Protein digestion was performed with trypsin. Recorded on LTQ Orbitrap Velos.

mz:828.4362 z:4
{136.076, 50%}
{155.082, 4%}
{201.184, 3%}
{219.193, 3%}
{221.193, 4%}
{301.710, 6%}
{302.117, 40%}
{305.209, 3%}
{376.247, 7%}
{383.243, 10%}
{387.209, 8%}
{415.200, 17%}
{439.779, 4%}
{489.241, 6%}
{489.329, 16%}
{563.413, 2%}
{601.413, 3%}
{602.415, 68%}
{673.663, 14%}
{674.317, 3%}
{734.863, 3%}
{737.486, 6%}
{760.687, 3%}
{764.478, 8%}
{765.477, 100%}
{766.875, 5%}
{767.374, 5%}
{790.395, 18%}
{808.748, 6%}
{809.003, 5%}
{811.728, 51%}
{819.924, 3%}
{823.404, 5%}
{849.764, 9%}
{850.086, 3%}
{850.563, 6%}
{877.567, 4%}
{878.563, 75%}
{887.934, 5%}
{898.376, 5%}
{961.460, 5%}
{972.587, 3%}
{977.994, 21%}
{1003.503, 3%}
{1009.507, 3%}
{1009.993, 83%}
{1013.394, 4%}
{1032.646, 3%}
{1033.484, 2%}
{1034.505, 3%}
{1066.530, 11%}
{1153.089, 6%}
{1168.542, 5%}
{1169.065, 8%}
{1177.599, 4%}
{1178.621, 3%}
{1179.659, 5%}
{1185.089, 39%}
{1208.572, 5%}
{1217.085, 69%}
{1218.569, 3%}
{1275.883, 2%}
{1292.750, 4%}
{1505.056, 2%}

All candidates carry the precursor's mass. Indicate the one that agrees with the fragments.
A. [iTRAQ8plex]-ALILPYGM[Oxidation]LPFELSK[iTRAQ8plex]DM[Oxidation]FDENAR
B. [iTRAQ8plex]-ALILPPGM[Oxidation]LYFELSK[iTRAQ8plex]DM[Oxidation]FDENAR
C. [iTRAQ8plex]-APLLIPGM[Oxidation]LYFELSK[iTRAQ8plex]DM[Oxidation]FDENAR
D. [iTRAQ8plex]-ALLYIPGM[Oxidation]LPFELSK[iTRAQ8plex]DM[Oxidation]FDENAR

Answer: D ([iTRAQ8plex]-ALLYIPGM[Oxidation]LPFELSK[iTRAQ8plex]DM[Oxidation]FDENAR).

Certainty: almost certain
Explained peaks: b4+ = 765.477; y14++ = 1009.993; b5+ = 878.563; y18++ = 1217.085; b3+ = 602.415; y18+++ = 811.728; imm. Y = 136.076; internal PGM[Oxidation] = 302.117; y18-CH4SO++ = 1185.089; y14-CH4SO++ = 977.994; internal IPGM[Oxidation] = 415.200; b2+ = 489.329; y14+++ = 673.663; y15++ = 1066.530; b1+ = 376.247; a5+ = 850.563; a4+ = 737.486; y4+ = 489.241; y11++ = 823.404; y10++ 13C = 767.374; y7+ = 898.376; y13++ = 961.460; y18-NH3++ = 1208.572; y10++ = 766.875; b8+ = 1179.659; y17++ = 1168.542; y12++ = 887.934; b9+ = 1292.750; internal PG = 155.082; y8+ = 1013.394; b7+ = 1032.646; tag ion = 305.209; y10-CH4SO++ = 734.863